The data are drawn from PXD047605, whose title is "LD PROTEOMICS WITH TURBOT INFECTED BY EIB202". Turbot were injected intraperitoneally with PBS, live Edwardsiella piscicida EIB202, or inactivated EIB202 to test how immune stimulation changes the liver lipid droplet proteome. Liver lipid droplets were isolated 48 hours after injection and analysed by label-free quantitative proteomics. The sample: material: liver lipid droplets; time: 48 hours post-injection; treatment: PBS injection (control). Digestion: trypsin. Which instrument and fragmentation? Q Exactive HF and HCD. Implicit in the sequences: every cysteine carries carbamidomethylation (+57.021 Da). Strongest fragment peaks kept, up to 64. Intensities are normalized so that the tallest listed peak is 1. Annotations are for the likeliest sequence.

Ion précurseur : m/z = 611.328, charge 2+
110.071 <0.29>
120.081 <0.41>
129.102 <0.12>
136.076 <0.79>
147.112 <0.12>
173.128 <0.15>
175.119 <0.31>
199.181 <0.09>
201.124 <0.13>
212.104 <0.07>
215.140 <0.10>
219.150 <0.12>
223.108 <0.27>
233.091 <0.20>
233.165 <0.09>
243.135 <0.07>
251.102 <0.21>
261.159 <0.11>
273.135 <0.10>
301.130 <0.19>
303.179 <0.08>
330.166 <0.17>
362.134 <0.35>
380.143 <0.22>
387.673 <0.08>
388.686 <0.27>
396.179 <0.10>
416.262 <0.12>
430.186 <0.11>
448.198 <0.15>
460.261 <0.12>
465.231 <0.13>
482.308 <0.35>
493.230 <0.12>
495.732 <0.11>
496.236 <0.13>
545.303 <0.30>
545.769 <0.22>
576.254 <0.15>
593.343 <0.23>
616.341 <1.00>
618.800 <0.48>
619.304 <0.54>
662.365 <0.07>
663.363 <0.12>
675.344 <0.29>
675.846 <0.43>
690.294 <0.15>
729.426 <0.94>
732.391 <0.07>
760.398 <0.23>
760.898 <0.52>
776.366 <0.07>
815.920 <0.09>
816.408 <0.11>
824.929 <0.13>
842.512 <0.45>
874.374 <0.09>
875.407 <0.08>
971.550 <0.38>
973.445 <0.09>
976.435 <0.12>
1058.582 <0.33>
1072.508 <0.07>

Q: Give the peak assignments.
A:
175.119	y1
303.179	y2
416.262	y3
545.303	y4
616.341	y5
729.426	y6
842.512	y7
971.550	y8
1058.582	y9
251.102	b2
380.143	b3
493.230	b4
233.091	b2-18
362.134	b3-18
223.108	a2
465.231	a4
215.140	int. EL-28
243.135	int. EL
330.166	int. SEL
136.076	immonium Y

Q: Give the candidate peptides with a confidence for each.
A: YSELLAELQR 0.99

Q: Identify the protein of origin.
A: Golgin B1 (F2P81_019065, A0A6A4SDU3), residues 799 to 808 (not unique: other genes encoding it, 2).